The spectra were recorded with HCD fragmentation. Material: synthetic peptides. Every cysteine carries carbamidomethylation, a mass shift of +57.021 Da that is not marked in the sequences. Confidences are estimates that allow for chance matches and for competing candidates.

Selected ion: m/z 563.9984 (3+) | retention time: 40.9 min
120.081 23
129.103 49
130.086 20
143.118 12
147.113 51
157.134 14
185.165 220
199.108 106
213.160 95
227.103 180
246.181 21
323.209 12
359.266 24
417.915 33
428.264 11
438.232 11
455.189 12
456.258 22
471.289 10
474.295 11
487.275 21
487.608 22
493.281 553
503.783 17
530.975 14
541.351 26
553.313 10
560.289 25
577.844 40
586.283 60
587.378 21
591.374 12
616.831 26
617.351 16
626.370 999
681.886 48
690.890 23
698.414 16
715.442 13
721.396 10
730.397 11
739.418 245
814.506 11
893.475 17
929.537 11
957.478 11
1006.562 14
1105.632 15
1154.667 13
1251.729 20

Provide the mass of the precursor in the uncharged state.
Result 1688.973 Da; calc: (m/z − 1.00728) × 3.

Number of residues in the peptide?
Peptide length = 15 residues.

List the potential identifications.
VLPEPPKDVQLDLVK
Match probability: 99%

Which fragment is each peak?
626.370	y11^2
493.281	y13^3
739.418	y13^2
185.165	a2
227.103	internal PE
199.108	internal PE-CO
213.160	b2
147.113	y1
129.103	y1-H2O
681.886	y12-H2O^2
577.844	y10^2
359.266	y3
690.890	y12^2
246.181	y2
587.378	y5
1251.729	y11
130.086	y1-NH3
698.414	y6-NH3
530.975	y14^3
715.442	y6
323.209	internal PPK
929.537	y8
438.232	internal PPKD
474.295	y4
814.506	y7